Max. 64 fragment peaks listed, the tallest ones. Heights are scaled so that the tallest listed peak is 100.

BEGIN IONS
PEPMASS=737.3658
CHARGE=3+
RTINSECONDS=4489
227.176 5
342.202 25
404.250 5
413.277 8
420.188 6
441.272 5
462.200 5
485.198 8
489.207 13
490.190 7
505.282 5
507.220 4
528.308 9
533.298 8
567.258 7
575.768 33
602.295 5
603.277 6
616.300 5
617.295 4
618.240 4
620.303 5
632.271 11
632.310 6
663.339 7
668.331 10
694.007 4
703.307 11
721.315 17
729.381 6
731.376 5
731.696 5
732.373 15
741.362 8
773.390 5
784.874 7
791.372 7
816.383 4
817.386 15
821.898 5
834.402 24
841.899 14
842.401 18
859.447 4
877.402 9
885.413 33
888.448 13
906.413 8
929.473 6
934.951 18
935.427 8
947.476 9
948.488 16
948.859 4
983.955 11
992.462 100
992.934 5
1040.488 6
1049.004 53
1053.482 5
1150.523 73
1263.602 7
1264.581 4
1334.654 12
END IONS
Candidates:
* ILDVSNSFALPFDEEEKEK (prob. 99%)
Mods: none | Monoisotopic mass: 2209.0790 Da | Precursor mass error: -1.6 ppm | Explained intensity: 67% | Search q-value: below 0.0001
Fragment assignments: 404.250 [y(3)]; 533.298 [y(4)]; 791.372 [y(6)]; 906.413 [y(7)]; 1053.482 [y(8)]; 1150.523 [y(9)]; 575.768 [y(9)²⁺]; 1263.602 [y(10)]; 632.310 [y(10)²⁺]; 1334.654 [y(11)]; 741.362 [y(12)²⁺]; 784.874 [y(13)²⁺]; 841.899 [y(14)²⁺]; 885.413 [y(15)²⁺]; 934.951 [y(16)²⁺]; 992.462 [y(17)²⁺]; 1049.004 [y(18)²⁺]; 227.176 [b(2)]; 342.202 [b(3)]; 441.272 [b(4)]; 528.308 [b(5)]; 729.381 [b(7)]; 947.476 [b(9)]; 567.258 [y(9)-NH3²⁺]; 983.955 [y(17)-NH3²⁺]; 1040.488 [y(18)-NH3²⁺]; 929.473 [b(9)-H2O]; 413.277 [a(4)]; 731.376 [p-H2O³⁺]; 731.696 [p-NH3³⁺]; 420.188 [int(NSFA)]; 618.240 [int(PFDEE)]; 842.401 [y(14)²⁺ iso1]

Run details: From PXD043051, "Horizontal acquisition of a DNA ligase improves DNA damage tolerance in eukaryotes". Source organism: Adineta vaga. Proteins were cut into peptides with trypsin. MS/MS acquired on timsTOF Pro.